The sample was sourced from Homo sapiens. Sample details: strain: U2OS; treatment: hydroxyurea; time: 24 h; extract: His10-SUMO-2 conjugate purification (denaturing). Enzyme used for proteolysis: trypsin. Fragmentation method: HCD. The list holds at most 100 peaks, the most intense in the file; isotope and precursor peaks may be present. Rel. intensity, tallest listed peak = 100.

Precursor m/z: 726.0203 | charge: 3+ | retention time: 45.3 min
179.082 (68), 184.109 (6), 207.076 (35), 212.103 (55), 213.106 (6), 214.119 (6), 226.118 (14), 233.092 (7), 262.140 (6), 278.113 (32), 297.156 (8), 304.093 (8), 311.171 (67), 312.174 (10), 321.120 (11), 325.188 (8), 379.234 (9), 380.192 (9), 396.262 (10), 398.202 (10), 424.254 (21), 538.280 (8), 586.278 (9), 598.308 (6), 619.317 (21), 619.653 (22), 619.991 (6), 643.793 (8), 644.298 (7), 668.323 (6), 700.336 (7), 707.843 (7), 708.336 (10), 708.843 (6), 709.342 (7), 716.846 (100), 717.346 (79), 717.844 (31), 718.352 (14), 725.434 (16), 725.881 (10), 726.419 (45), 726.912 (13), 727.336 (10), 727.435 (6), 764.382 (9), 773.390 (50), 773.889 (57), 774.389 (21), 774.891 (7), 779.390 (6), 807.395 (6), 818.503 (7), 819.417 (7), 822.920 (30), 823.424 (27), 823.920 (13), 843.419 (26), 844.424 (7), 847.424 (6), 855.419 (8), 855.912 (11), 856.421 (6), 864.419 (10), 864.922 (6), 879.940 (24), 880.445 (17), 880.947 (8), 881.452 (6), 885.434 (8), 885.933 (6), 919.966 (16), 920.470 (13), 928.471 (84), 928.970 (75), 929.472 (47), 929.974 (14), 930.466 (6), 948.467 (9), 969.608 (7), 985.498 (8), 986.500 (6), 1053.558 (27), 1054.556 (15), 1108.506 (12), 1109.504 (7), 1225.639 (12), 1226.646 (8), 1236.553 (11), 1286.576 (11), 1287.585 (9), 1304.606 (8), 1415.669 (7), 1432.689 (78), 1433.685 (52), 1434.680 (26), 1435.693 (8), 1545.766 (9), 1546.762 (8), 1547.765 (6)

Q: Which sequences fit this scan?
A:
#1 (carb)-YNPNVLPVQC(cam)TGKRDEDK: 99%

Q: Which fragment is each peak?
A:
  179.082 a1
  184.109 int. NP-CO
  207.076 b1
  212.103 int. NP
  213.106 int. NP isotope
  214.119 int. NV
  262.140 y2
  304.093 b2-NH3
  311.171 int. PNV
  312.174 int. PNV isotope
  321.120 b2
  325.188 int. PVQ
  424.254 int. PNVL
  619.317 y16+++
  619.653 y16+++ isotope
  619.991 y16+++ 2nd isotope
  668.323 y11++
  707.843 y12-H2O++
  708.336 y12-NH3++
  708.843 y12-NH3++ isotope
  709.342 y12-NH3++ 2nd isotope
  716.846 y12++
  717.346 y12++ isotope
  717.844 y12++ 2nd isotope
  718.352 y12++ 3rd isotope
  764.382 y13-H2O++
  773.390 y13++
  773.889 y13++ isotope
  774.389 y13++ 2nd isotope
  774.891 y13++ 3rd isotope
  822.920 y14++
  823.424 y14++ isotope
  823.920 y14++ 2nd isotope
  847.424 y7
  879.940 y15++
  880.445 y15++ isotope
  880.947 y15++ 2nd isotope
  881.452 y15++ 3rd isotope
  919.966 y16-NH3++
  920.470 y16-NH3++ isotope
  928.471 y16++
  928.970 y16++ isotope
  929.472 y16++ 2nd isotope
  929.974 y16++ 3rd isotope
  948.467 y8
  985.498 y17++
  1108.506 y9
  1109.504 y9 isotope
  1236.553 y10
  1415.669 y12-NH3
  1432.689 y12
  1433.685 y12 isotope
  1434.680 y12 2nd isotope
  1435.693 y12 3rd isotope
  1545.766 y13
  1546.762 y13 isotope
  1547.765 y13 2nd isotope
Probable co-eluting peptide: PQATPLPGDALDQK [z=2] - b2 226.118, b3 297.156, b4 398.202, y8 843.419, y10 1053.558, y12 1225.639